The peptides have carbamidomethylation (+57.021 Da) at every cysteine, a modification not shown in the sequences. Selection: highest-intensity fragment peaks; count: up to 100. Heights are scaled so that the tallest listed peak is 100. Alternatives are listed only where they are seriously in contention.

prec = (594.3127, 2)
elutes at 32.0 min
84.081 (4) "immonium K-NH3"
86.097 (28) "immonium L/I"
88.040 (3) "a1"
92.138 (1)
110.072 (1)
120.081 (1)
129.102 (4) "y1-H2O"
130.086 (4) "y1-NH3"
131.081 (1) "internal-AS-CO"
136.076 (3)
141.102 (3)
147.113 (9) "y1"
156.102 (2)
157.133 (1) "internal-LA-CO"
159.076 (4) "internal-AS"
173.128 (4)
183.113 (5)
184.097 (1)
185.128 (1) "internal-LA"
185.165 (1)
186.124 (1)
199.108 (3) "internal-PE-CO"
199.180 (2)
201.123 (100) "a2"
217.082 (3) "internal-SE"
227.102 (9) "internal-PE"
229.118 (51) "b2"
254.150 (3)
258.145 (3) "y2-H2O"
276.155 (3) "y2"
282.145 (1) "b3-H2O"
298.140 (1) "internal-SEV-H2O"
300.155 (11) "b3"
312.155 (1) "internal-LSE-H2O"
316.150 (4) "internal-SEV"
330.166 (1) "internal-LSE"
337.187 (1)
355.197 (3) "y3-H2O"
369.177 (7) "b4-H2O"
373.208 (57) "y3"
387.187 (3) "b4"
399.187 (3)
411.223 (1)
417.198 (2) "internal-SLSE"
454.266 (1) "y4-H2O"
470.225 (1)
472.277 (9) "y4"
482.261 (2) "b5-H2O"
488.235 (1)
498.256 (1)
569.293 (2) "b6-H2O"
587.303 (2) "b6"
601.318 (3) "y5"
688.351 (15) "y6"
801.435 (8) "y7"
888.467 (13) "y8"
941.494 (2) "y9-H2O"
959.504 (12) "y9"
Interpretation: DLASLSEVPEK
Confidence: 99%
Mods: none
Chemical formula: C51H86N12O20
Monoisotopic mass: 1186.6081 Da
Share of listed intensity explained: 91%
Bonds covered: 9 of 10
From protein: Isocitrate dehydrogenase [NADP] (Cthe_0285, A3DC45)
Neutral mass: 1186.611 Da

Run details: Sample conditions: organism: SEM1b microbial consortium (Ruminiclostridium thermocellum, Coprothermobacter proteolyticus, Methanothermobacter thermautotrophicus and others); material: cells from culture; medium: spruce cellulose medium; time: 23 h. Proteins were digested with trypsin. Fragmentation by HCD; spectra measured on Q Exactive.